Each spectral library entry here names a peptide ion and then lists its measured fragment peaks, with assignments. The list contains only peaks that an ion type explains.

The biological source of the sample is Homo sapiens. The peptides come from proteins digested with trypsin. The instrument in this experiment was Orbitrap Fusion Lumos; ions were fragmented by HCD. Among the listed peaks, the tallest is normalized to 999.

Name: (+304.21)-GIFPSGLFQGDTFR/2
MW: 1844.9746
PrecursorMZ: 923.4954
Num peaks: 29
120.081 101 F immonium
175.119 285 y1
305.161 77 y2-NH3
305.214 87 intact tag
322.187 75 y2
362.236 333 b1
423.235 590 y3
447.325 251 a2
475.320 528 b2
594.395 117 a3
595.285 63 y5
622.389 506 b3
630.323 46 int(PSGLFQ)
806.472 45 b5
863.495 89 b6
870.407 76 y7
914.491 57 parent-H2O 2+
976.580 131 b7
983.495 57 y8
1040.515 122 y9
1123.647 78 b8
1127.545 93 y10
1207.573 63 y11-NH3
1224.600 999 y11
1251.711 44 b9
1354.642 37 y12-NH3
1371.670 383 y12
1423.756 56 b11
1484.754 68 y13
Confidence in the match: high, 99%

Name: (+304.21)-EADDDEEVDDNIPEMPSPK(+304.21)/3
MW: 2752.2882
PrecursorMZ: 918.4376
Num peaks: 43
199.107 192 int(PE-CO)
227.102 430 int(PE)
230.077 28 int(DN)
231.061 44 int(DD)
241.082 26 int(EE-H2O)
245.076 47 int(DE)
259.092 41 int(EE)
274.690 108 y2 2+
305.214 47 intact tag
330.129 40 int(VDD)
345.104 76 int(DDN)
358.143 181 int(PEM)
366.732 88 y4 2+
432.252 90 y5 2+
434.257 97 b1
444.172 44 int(VDDN)
451.320 121 y1
458.188 43 int(DDNI)
505.294 67 b2
545.300 110 y7 2+
548.373 844 y2
620.321 136 b3
635.405 144 y3
714.446 44 y4-H2O
732.457 999 y4
735.348 190 b4
850.375 395 b5
863.498 135 y5
951.422 38 a6
979.417 369 b6
1080.464 59 a7
1089.592 748 y7
1090.450 69 b7-H2O
1108.459 689 b7
1179.529 31 a8
1189.516 39 b8-H2O
1207.528 254 b8
1322.555 95 b9
1437.582 126 b10
1523.631 28 a11
1551.624 247 b11
1636.710 31 a12
1664.705 90 b12
Confidence in the match: high, 99%